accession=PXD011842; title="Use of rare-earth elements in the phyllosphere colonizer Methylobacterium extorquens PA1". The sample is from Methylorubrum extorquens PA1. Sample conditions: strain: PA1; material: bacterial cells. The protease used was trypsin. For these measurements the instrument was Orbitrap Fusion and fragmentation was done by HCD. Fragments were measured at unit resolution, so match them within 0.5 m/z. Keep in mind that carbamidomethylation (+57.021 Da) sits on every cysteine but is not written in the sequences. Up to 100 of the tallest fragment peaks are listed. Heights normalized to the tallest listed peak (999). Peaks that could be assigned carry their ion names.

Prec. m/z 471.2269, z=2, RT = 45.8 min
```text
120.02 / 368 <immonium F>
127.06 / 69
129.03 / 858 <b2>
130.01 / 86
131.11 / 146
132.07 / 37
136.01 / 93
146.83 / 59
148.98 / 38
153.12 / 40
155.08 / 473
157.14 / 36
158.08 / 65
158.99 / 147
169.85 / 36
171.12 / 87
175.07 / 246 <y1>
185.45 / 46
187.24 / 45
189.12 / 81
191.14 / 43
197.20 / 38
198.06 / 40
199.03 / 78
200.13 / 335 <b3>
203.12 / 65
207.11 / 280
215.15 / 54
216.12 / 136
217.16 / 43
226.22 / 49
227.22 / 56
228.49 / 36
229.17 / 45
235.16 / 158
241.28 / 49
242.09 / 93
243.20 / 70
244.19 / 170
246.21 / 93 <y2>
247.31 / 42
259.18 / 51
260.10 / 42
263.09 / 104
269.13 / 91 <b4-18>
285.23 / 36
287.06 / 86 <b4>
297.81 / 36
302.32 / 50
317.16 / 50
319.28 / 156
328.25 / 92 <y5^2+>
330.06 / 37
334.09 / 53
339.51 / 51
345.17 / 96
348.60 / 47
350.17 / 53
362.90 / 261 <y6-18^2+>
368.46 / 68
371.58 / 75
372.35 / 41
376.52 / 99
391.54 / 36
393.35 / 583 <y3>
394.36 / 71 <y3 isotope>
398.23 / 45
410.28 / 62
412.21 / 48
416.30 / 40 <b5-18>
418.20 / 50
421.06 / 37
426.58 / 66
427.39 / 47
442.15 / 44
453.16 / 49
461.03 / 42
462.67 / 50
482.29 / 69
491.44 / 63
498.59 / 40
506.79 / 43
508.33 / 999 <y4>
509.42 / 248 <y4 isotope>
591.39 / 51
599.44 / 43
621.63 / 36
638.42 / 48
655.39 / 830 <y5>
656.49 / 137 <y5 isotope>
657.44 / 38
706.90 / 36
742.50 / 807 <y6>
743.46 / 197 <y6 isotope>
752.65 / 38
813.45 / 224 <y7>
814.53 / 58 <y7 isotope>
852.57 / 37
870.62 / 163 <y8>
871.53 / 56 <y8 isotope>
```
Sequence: AGASFDFAR
Conf.: very strong, 99%
Not ruled out: none
Mods: none
Calculated monoisotopic mass: 940.4403 Da
Share of listed intensity explained: 56%
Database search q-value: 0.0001